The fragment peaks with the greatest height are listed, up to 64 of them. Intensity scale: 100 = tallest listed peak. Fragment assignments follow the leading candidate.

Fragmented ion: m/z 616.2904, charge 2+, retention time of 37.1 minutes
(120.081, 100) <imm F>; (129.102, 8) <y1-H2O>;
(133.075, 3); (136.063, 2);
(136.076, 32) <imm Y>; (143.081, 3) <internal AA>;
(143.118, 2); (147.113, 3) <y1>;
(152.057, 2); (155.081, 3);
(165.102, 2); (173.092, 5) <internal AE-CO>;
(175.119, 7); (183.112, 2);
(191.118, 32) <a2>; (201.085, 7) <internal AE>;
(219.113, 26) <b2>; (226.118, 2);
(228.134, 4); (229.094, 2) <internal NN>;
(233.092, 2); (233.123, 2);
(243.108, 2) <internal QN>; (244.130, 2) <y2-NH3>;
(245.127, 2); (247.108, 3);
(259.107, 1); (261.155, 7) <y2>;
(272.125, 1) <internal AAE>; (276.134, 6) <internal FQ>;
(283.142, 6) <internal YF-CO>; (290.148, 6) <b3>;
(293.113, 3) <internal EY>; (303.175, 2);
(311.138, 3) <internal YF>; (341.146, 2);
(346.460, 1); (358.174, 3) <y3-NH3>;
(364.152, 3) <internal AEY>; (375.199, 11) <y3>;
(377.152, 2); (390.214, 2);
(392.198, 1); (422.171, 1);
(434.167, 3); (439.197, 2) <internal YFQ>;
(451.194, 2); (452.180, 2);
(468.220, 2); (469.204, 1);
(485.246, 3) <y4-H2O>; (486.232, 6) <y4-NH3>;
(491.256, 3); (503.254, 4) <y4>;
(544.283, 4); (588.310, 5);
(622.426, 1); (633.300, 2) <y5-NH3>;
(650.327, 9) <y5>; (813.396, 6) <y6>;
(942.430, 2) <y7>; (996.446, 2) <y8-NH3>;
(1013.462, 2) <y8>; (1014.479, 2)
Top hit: FAAEYFQNNK
Assignment confidence: secure, 99%
Modified residues: none; Calculated monoisotopic mass: 1230.5669 Da; Mass error: -0.6 ppm; Share of listed intensity explained: 81%; Residues the ladder does not order: F1-A2

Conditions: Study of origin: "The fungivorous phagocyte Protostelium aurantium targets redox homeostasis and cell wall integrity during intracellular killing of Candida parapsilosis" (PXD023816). The study's record names Lodderomyces parapsilosis and Planoprotostelium fungivorum. The study examines how the fungivorous amoeba Protostelium aurantium kills the pathogenic yeast Candida parapsilosis. Intracellular vesicles (cytoplasmic granules) of amoebae fed on C. parapsilosis were isolated, acid-extracted and analysed by proteomics to identify fungolytic vesicular proteins. Sample details: material: amoeba trophozoite cytoplasmic granules; medium: 2 mM phosphate buffer with Candida parapsilosis as food; extract: 2% acetic acid extract of membrane pellet, 10 kDa concentrated. Cleaved with trypsin. Instrument | Q Exactive HF.